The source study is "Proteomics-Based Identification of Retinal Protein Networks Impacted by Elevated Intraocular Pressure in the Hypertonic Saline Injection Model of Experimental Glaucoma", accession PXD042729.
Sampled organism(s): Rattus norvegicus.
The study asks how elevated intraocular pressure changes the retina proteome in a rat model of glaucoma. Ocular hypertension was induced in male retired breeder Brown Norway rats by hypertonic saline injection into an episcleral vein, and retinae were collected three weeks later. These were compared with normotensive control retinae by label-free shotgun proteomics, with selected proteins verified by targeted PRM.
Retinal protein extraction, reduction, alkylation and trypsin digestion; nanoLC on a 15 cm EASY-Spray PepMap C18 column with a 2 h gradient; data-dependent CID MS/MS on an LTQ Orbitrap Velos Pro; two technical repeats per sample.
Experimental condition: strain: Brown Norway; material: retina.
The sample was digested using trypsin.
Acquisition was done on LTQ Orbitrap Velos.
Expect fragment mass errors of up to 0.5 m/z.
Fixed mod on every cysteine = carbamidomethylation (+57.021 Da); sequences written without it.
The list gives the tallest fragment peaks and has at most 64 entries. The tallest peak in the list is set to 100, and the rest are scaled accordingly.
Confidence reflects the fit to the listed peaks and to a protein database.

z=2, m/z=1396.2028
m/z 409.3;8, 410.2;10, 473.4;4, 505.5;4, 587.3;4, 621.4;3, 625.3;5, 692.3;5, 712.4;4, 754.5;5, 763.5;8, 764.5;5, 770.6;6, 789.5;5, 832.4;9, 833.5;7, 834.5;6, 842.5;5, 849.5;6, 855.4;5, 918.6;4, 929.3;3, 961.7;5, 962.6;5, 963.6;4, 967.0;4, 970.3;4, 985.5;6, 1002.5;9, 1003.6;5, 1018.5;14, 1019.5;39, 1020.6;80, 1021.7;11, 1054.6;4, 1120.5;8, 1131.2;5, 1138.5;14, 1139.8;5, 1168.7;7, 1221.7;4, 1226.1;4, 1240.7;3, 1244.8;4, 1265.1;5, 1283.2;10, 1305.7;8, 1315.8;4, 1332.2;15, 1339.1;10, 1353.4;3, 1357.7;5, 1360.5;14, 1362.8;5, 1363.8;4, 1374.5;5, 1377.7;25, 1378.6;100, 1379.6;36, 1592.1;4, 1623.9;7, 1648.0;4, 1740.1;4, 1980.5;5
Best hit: LNVVEQEKIDQLMIEMDGTENKSK
Conf.: fairly confident, 90%
Modifications: none; Precursor error: +4.7 ppm; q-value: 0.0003; Measured neutral mass: 2790.391 Da; Order not fixed by the main ion series: L1-D10, Q11-I14, E15-D17, G18-K24
Ion assignments:
m/z 409.3: b4-NH3
m/z 587.3: y5-H2O
m/z 763.5: y7
m/z 1120.5: y10-H2O
m/z 1138.5: y10
m/z 1168.7: b10
m/z 1623.9: y14